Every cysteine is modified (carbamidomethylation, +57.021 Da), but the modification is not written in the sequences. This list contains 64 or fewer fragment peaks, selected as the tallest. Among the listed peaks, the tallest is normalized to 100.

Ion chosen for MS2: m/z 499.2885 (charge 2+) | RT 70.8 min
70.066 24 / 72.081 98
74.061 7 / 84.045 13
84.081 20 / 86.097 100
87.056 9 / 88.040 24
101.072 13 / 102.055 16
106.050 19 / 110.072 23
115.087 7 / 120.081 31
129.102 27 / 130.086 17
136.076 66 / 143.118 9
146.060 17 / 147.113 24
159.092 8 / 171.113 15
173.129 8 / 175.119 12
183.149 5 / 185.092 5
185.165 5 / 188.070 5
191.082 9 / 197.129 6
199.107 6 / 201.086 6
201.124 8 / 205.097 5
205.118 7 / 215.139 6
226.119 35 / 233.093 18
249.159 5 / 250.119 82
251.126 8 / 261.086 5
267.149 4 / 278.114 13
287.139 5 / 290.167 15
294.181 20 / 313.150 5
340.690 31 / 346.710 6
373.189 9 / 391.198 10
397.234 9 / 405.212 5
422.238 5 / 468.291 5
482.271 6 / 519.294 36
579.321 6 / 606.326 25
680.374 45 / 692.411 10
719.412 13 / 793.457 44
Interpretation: TPIRPDLVS
Assignment confidence: fairly high
Mods: none | Elemental formula: C44H76N12O14 | Precursor mass error: +2.1 ppm | Explained intensity: 41% | Backbone bonds with an ion: 5 of 8 | Source protein: Large ribosomal subunit protein uL4 (rpl-4, O02056) | Neutral mass: 996.562 Da | Order not fixed by the main ion series: T1-P2, I3-R4, P5-D6
Peak assignments:
70.066  imm P
72.081  imm V
74.061  a1
86.097  imm L/I
88.040  y1-H2O
106.050  y1
171.113  a2
199.107  b2
205.118  y2
294.181  b3-H2O
340.690  b6²⁺
397.234  b7²⁺
468.291  b4
482.271  int. IRPD
579.321  int. PIRPD
680.374  b6
692.411  int. PIRPDL
793.457  b7

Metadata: Organisms in this study: Caenorhabditis elegans and Homo sapiens. Proteins were proteolysed with trypsin. Peptides were fragmented with HCD and the spectra were recorded on Q Exactive HF.